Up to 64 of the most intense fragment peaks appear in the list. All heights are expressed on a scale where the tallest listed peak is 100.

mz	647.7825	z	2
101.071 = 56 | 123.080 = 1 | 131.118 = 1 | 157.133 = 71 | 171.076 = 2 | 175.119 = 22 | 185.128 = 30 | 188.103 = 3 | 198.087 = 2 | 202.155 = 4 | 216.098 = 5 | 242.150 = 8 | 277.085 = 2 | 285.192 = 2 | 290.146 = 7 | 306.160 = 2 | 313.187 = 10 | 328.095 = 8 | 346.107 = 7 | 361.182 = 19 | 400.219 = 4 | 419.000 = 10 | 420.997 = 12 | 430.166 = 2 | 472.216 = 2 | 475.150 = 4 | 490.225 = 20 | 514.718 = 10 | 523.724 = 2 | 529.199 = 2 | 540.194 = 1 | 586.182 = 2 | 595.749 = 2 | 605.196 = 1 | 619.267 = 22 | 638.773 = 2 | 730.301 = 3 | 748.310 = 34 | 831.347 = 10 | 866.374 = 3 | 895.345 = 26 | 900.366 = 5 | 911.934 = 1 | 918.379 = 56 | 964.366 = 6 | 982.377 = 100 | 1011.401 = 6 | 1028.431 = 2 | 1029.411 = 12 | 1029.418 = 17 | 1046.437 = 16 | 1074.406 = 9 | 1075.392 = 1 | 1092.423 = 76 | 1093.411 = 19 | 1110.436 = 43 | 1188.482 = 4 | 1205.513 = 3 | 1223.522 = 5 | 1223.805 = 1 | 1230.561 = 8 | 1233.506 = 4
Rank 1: ALQSM[Oxidation]EEEADR
Estimated probability: 0.99
Mods: oxidation on M5 | Elemental formula: C50H83N15O23S | Monoisotopic mass: 1293.5507 Da | Precursor neutral mass: 1293.550 Da
Peak assignments: 101.071 is Imm-Q; 157.133 is a2; 175.119 is y1; 185.128 is b2; 188.103 is internal-QS-CO; 198.087 is internal-QS-H2O; 216.098 is internal-QS; 242.150 is internal-LQ; 277.085 is internal-M[Oxidation]E; 285.192 is a3; 290.146 is y2; 313.187 is b3; 361.182 is y3; 400.219 is b4; 472.216 is y4-H2O; 490.225 is y4; 619.267 is y5; 638.773 is precursor-H2O²⁺; 730.301 is y6-H2O; 748.310 is y6; 831.347 is y7-CH4SO; 895.345 is y7; 918.379 is y8-CH4SO; 964.366 is y8-H2O; 982.377 is y8; 1046.437 is y9-CH4SO; 1092.423 is y9-H2O; 1093.411 is y9-NH3; 1110.436 is y9; 1205.513 is y10-H2O; 1223.522 is y10

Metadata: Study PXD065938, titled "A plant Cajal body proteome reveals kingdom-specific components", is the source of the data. The specimen is from Nicotiana benthamiana. Conditions of this sample: material: leaf nuclear fractions and isolated Cajal bodies; extract: fluorescence-activated sorted nuclei and particles, crosslink reversed; method: label-free, Orbitrap Exploris 480, top20 HCD; pooled peak list. Proteins were proteolysed with trypsin. Note that fragments of known charge are reported as if singly charged.